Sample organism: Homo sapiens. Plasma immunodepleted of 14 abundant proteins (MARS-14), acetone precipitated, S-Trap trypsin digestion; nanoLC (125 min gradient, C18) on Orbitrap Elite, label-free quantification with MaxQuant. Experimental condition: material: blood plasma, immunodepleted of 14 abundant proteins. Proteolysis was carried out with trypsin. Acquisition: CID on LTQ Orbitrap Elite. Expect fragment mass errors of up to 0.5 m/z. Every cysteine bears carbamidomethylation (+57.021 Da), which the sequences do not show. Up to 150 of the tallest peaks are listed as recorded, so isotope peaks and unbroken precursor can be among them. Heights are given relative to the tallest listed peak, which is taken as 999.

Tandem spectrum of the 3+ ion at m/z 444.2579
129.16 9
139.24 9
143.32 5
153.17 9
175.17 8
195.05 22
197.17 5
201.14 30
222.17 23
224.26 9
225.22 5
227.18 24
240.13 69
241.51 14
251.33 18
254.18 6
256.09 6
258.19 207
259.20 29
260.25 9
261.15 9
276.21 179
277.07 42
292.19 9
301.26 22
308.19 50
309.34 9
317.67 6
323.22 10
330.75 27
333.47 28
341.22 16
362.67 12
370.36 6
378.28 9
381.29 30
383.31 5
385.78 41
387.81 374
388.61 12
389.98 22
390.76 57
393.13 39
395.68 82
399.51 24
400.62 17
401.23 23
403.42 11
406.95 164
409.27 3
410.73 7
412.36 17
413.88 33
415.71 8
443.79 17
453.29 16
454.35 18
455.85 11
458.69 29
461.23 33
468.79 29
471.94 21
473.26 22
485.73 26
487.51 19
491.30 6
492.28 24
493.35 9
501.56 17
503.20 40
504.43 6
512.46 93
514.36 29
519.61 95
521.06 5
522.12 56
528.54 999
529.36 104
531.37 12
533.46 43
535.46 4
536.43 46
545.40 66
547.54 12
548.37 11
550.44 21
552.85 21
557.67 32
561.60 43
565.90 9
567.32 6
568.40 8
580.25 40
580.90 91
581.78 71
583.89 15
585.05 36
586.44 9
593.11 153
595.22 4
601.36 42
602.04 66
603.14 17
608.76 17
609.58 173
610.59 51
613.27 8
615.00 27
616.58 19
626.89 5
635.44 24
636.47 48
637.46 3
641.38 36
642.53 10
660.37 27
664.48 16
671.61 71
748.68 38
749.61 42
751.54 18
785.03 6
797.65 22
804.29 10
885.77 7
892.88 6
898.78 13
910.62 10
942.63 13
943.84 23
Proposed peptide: LGHLLHIRDEK (confidence 0.99)
Elemental formula: C59H99N19O16
Explained intensity: 52%
Protein: Phosphatidylinositol-glycan-specific phospholipase D (GPLD1, P80108)
Observed mass: 1329.752 Da
Order not fixed by the main ion series: L4-H6, I7-D9
Annotation: 258.19 [y2-H2O], 276.21 [y2], 308.19 [b3], 330.75 [y5^2], 387.81 [y9^3], 395.68 [b10^3], 406.95 [y10^3], 512.46 [y8^2], 519.61 [b9-H2O^2], 528.54 [b9^2], 580.90 [y9^2], 593.11 [b10^2], 609.58 [y10^2], 660.37 [y5]